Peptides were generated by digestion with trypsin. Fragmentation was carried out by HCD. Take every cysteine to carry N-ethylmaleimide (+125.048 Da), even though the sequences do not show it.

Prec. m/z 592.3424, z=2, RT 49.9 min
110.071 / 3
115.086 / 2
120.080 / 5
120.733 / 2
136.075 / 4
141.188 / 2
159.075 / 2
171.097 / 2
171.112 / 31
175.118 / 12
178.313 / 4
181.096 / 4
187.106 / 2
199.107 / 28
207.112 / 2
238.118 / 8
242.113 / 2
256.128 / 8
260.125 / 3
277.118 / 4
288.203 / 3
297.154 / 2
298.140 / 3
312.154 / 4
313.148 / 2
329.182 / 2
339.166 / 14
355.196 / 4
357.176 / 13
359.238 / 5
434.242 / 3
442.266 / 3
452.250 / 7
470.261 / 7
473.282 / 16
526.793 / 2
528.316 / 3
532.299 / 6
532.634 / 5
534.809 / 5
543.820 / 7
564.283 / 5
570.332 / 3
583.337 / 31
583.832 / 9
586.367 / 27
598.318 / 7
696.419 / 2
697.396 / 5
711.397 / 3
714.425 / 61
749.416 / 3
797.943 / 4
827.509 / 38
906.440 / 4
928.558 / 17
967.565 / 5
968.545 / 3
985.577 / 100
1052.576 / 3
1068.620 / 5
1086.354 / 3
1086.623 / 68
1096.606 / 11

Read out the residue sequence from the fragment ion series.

Precursor: m/z 592.3424; charge: 2+; neutral mass: 1182.670 Da.

y ladder from the C-terminus, baseline water + proton = 19.018:
y1 175.118: +156.100 = R
y2 288.203: +113.085 = L/I
y3 359.238: +71.035 = A
y4 473.282: +114.044 = N
y5 586.367: +113.085 = L/I
y6 714.425: +128.058 = Q
y7 827.509: +113.084 = L/I
y8 928.558: +101.049 = T
y9 985.577: +57.019 = G
y10 1086.623: +101.046 = T
Step from the final y ion to the whole peptide (MH+): 97.05 = P

Reading the b ions from the N-terminus, with a proton (1.007) as the start:
b2 199.107: +198.100 = a gap that fits P + T (order open)
b3 256.128: +57.021 = G
b4 357.176: +101.048 = T
b5 470.261: +113.085 = L/I
b6 598.318: +128.057 = Q
b7 711.397: +113.079 = L/I

The sequence assigned to this spectrum is PTGTIQLNAIR, and its computed mass is 1182.672 Da. The ladders do not distinguish L from I.

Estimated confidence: high, 99%
Annotation:
175.118  y1+
288.203  y2+
359.238  y3+
473.282  y4+
586.367  y5+
714.425  y6+
827.509  y7+
928.558  y8+
985.577  y9+
1086.623  y10+
543.820  y10++
199.107  b2+
256.128  b3+
357.176  b4+
470.261  b5+
598.318  b6+
711.397  b7+
697.396  y6-NH3+
967.565  y9-H2O+
968.545  y9-NH3+
1068.620  y10-H2O+
534.809  y10-H2O++
181.096  b2-H2O+
238.118  b3-H2O+
339.166  b4-H2O+
452.250  b5-H2O+
171.112  a2+
329.182  a4+
442.266  a5+
583.337  prec-H2O++
583.832  prec-NH3++
159.075  internal TG
242.113  internal TGT-H2O
260.125  internal TGT